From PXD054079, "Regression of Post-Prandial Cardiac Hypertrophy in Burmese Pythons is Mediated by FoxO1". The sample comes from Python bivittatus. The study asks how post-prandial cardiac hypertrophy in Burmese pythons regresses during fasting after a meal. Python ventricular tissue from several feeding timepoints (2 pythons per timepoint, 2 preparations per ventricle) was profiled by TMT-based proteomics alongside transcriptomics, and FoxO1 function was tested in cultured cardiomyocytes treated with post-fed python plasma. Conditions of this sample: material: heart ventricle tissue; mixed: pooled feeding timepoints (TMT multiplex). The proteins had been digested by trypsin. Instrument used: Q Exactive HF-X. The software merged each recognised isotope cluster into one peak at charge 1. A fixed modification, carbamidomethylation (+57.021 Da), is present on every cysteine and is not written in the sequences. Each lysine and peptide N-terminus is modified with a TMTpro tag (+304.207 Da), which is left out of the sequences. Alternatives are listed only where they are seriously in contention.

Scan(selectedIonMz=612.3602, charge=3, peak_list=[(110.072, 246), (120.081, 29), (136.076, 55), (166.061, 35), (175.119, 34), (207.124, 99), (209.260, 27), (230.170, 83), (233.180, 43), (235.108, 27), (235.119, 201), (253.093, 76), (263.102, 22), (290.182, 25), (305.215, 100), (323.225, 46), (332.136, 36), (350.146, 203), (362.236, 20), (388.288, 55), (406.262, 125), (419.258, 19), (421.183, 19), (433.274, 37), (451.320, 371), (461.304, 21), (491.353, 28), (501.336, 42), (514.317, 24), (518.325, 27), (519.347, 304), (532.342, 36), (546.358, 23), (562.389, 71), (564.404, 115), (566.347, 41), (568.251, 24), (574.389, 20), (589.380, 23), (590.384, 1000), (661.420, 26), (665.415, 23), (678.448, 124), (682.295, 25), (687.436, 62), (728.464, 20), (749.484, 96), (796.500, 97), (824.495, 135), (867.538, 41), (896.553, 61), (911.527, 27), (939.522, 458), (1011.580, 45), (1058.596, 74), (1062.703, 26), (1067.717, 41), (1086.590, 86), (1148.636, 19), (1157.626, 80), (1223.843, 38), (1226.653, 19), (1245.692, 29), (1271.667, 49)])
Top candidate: TLAPHDFANIK
Assignment confidence: 0.99
Modified residues: only the fixed ones | Formula: C72[13C]14H137N17[15N]4O22 | Monoisotopic mass: 1834.0598 Da | Matched intensity: 83% | Bond coverage: 10 of 10 | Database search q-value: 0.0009 | Protein: Coatomer subunit beta (COPB1, A0A9F2QYQ0) | Position in protein: 776-786 | Observed mass: 1834.059 Da | Residues the ladder does not order: none
Matched peaks:
110.072 → immonium H
120.081 → immonium F
207.124 → int(PH-CO)
235.108 → int(DF-CO)
235.119 → int(PH)
253.093 → int(HD)
263.102 → int(DF)
305.215 → cleaved tag
350.146 → int(PHD)
406.262 → b1
421.183 → int(APHD)
451.320 → y1
491.353 → a2
501.336 → b2-H2O
519.347 → b2
562.389 → a3
564.404 → y2
568.251 → int(PHDFA)
590.384 → b3
661.420 → y3-NH3
678.448 → y3
682.295 → int(PHDFAN)
687.436 → b4
749.484 → y4
796.500 → a5
824.495 → b5
896.553 → y5
911.527 → a6
939.522 → b6
1011.580 → y6
1058.596 → a7
1086.590 → b7
1148.636 → y7
1157.626 → b8
1245.692 → y8
1271.667 → b9